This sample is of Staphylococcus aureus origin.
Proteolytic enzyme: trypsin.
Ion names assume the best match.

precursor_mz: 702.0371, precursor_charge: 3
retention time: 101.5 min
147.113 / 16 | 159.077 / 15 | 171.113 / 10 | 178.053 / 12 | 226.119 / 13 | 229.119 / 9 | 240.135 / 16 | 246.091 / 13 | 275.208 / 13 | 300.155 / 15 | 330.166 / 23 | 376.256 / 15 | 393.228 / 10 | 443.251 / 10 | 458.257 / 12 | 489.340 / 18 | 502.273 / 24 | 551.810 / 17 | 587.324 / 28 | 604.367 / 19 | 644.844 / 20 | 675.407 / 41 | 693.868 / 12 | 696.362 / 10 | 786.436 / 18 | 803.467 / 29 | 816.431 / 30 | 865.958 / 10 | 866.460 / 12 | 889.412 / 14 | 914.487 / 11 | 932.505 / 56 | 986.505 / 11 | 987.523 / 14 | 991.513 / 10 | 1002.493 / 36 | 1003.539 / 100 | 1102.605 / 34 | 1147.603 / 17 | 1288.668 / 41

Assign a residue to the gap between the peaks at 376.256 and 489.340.
The distance between the peaks is 113.084, which fits the residue mass of leucine or isoleucine (L/I), 113.084.

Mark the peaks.
y1 +K (147.113); y2 +K (275.208); y3 +T (376.256); y4 +L (489.340); y5 +D (604.367); y6 +A (675.407); y7 +Q (803.467); y8 +E (932.505); y9 +A (1003.539); y9++ (502.273); y10 +V (1102.605); y10++ (551.810); y11++ +A (587.324); y12 +N(+0.98) (1288.668); y12++ (644.844); y16++ (865.958); b2 +MN (246.091); b7 (816.431); b9 +N(+0.98)A (1002.493); y7-NH3 (786.436); y7-H2O++ (393.228); y8-H2O (914.487); y9-NH3 (986.505); b4-H2O++ (229.119); parent-NH3+++ (696.362); AV internal (171.113); IN(+0.98)A internal (300.155); TDL internal (330.166); TDLI internal (443.251); y16++ 13C (866.460)

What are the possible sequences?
{"MNKTDLIN(+0.98)AVAEQADLTKK": 0.98}

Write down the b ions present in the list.
b2, b7 and b9.